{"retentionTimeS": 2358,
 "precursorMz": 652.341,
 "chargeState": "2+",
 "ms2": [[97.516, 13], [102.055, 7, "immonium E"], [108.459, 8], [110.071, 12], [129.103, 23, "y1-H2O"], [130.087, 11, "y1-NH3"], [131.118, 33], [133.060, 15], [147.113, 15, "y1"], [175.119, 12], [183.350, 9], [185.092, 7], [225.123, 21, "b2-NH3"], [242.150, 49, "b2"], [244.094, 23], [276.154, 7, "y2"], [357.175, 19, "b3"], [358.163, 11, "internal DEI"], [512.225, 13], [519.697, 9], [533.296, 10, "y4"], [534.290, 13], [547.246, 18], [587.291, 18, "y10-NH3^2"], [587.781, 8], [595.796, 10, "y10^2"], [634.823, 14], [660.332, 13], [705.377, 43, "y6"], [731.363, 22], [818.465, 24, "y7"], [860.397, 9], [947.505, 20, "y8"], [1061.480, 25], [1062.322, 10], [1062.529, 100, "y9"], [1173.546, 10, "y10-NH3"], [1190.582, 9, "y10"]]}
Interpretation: LQDEITAEKEK
Reliability: 0.99
Other possibilities: none in contention
Modified residues: none
Formula: C55H94N14O22
Intensity explained: 59%
Cleavages seen: 8 of 10
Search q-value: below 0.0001
Measured neutral mass: 1302.667 Da
Further peaks fit a co-eluting peptide: DQSNEAIEQDR (2+, m/z 652.79): y1 (175.119); b2 (244.094); y4 (547.246); y5 (660.332); y6 (731.363); y9 (1061.480)

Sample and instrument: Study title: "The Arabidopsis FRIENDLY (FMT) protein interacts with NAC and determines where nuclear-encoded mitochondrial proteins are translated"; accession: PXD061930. The sample was obtained from Arabidopsis thaliana. Conditions of this sample: material: seedlings; time: 8 days growth, 6 h biotin labelling; medium: liquid medium; extract: streptavidin-purified biotinylated proteins, on-bead trypsin digest. Digestion of the proteins employed trypsin. Instrument = Q Exactive Plus.